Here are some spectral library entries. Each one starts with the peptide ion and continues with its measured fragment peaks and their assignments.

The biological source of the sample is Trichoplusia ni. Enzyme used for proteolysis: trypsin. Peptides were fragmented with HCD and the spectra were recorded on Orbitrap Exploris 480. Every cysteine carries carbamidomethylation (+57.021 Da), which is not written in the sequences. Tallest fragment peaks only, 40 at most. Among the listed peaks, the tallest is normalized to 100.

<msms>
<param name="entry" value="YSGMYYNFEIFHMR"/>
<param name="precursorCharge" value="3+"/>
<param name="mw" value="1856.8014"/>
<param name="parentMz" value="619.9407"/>
<mass>120.0816 129.1032 136.0767 161.0753 175.1200 178.0874 189.0710 223.1091 233.0935 234.1256 251.1041 267.1181 276.1035 277.1209 278.1152 290.1152 295.1137 299.1408 306.1613 308.1259 327.1363 352.1354 363.1677 394.1448 426.1951 441.1799 443.2206 585.3614 590.2906 703.3750 710.8343 799.8705 832.4195 979.4885 1076.5082 1093.5316 1104.5000 1256.5946 1419.6605 1420.6625</mass>
<RelativeIntensity>10 4 100 2 5 7 2 15 4 2 4 2 3 2 4 7 1 7 4 3 2 4 2 1 1 2 7 1 12 12 1 2 11 11 3 16 2 10 2 2</RelativeIntensity>
<assignment>"imm(F)" "" "imm(Y)" "internal GM-CO" "y1" "" "internal GM" "a2" "b2-H2O" "" "b2" "internal MY-CO" "internal SGM" "internal FE" "internal YN" "b3-H2O" "internal MY" "internal YY-CO" "y2" "b3" "internal YY" "internal GMY" "" "" "y3-NH3" "internal YYN" "y3" "" "y4" "y5" "" "" "y6" "y7" "y8-NH3" "y8" "" "y9" "y10" "y10+i"</assignment>
</msms>
Probability: 0.99